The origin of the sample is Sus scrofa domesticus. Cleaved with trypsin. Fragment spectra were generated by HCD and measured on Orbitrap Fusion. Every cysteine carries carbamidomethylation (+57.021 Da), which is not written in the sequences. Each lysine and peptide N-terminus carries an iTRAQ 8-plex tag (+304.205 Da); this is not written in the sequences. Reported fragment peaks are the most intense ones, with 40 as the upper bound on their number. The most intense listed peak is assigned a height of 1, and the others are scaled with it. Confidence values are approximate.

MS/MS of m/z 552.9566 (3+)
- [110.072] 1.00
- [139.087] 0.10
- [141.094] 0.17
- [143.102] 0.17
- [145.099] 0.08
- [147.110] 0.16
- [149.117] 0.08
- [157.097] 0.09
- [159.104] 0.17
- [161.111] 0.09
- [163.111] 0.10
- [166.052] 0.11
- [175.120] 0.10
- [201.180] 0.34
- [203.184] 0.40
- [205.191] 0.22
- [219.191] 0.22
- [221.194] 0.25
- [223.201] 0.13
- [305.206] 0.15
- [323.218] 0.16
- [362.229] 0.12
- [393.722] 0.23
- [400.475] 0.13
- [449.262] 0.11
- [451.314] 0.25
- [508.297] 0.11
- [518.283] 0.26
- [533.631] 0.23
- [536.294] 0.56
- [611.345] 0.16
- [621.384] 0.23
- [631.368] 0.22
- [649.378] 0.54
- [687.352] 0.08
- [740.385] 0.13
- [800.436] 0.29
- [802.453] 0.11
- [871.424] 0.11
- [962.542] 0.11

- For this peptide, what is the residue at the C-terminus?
  Residue: lysine (K).

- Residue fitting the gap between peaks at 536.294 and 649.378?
  That is a gap of 113.084, so it matches leucine or isoleucine (L/I) (residue mass 113.084).

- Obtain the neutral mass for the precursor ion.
  (m/z − 1.00728) × 3 = 1655.848 Da.

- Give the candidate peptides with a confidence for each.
  GSSIHMECK
Match confidence: 0.99

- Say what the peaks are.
  immonium H at 110.072, b1 at 362.229, b5^2+ at 393.722, b2 at 449.262, y1 at 451.314, a3 at 508.297, b3-H2O at 518.283, b3 at 536.294, y2 at 611.345, a4 at 621.384, b4-H2O at 631.368, b4 at 649.378, y3 at 740.385, y4 at 871.424

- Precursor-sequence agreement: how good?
  The computed m/z is 552.9601; the error is therefore -6.3 ppm.

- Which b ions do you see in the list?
  b1, b2, b3, b4 and b5.